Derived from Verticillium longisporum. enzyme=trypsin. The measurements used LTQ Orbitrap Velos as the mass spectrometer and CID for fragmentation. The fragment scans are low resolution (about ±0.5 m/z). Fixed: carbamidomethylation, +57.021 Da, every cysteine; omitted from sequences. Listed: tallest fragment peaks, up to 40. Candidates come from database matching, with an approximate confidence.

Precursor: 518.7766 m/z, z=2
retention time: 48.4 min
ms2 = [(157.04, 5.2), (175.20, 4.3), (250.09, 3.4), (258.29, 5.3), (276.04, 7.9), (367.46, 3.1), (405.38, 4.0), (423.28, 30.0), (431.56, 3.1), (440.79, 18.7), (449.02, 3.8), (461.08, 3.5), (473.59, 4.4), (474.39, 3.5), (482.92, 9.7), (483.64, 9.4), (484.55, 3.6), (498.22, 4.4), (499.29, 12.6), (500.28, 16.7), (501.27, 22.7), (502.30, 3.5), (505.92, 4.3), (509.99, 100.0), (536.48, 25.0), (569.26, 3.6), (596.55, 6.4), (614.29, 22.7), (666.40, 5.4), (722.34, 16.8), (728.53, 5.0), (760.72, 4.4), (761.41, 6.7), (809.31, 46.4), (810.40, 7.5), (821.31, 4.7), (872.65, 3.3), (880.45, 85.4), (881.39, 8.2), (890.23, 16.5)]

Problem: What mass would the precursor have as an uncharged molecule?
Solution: The neutral mass is 1035.539 Da, from (m/z − 1.00728) × 2.

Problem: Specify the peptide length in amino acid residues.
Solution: Peptide length = 9 residues.

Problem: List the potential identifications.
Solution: GVASWLFEK
Estimated confidence: near certain, 99%

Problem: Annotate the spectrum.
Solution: prec-H2O++ at 509.99 | y7 at 880.45 | y6 at 809.31 | y3 at 423.28 | y4 at 536.48 | b5 at 501.27 | b6 at 614.29 | y7++ at 440.79 | y5 at 722.34 | b8 at 890.23 | y7 isotope at 881.39 | y2 at 276.04 | y6 isotope at 810.40 | b7 at 761.41 | b2 at 157.04 | b5 isotope at 502.30

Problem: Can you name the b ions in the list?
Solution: b2, b5, b6, b7 and b8.